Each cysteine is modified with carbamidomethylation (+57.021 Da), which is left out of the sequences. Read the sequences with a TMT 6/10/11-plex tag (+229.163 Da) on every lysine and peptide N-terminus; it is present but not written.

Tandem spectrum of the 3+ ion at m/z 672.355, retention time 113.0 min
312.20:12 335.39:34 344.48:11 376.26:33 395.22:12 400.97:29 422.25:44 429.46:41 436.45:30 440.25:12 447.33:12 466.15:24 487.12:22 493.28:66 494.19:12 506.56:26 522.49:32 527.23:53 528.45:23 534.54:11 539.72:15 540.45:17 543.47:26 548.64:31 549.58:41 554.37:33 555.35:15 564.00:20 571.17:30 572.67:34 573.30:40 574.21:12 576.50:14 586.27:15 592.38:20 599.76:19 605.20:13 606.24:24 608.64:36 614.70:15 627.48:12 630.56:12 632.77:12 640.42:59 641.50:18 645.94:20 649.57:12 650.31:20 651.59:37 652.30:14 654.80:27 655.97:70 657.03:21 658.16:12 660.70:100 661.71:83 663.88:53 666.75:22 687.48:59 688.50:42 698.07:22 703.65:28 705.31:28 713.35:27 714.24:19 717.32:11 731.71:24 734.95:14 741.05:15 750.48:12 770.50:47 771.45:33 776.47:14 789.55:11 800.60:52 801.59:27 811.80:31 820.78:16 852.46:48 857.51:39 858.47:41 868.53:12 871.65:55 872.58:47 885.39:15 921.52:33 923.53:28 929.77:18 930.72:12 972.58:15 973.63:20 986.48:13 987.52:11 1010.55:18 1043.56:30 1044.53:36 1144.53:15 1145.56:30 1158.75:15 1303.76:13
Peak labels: [(312.20, "y2"), (440.25, "y3"), (527.23, "y4"), (713.35, "y5"), (770.50, "y6"), (857.51, "y7"), (429.46, "y7++"), (986.48, "y8"), (1043.56, "y9"), (522.49, "y9++"), (1144.53, "y10"), (572.67, "y10++"), (608.64, "y11++"), (543.47, "b3"), (630.56, "b4"), (687.48, "b5"), (800.60, "b6"), (871.65, "b7"), (972.58, "b8"), (487.12, "b8++"), (1158.75, "b10"), (852.46, "b15++"), (506.56, "b9-H2O++"), (666.75, "p-H2O+++"), (801.59, "b6 13C")]
Sequence: SLLSGLATGESGWSQHR
Probability: 99%
PTMs: only the fixed ones
Monoisotopic mass: 2014.0435 Da
Backbone bonds with an ion: 13 of 16
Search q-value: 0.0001
From protein: WD repeat-containing protein 91 (WDR91, A4D1P6)
Taxon: Homo sapiens
Order not fixed by the main ion series: S1-L3, H16-R17

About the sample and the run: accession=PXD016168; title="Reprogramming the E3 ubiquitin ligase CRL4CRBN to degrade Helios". Sample organism: Homo sapiens. Sample details: run type: fraction series; strain: Jurkat; material: cells; health: T-cell acute lymphoblastic leukemia cell line; time: 4 hours; tmt channels: vehicle (DMSO) x3, ALV1 1 µM, ALV2 1 µM; fraction: 12. The protease here was trypsin. Instrument = Orbitrap Fusion Lumos; fragmentation = CID. Fragment tolerance: 0.5 m/z.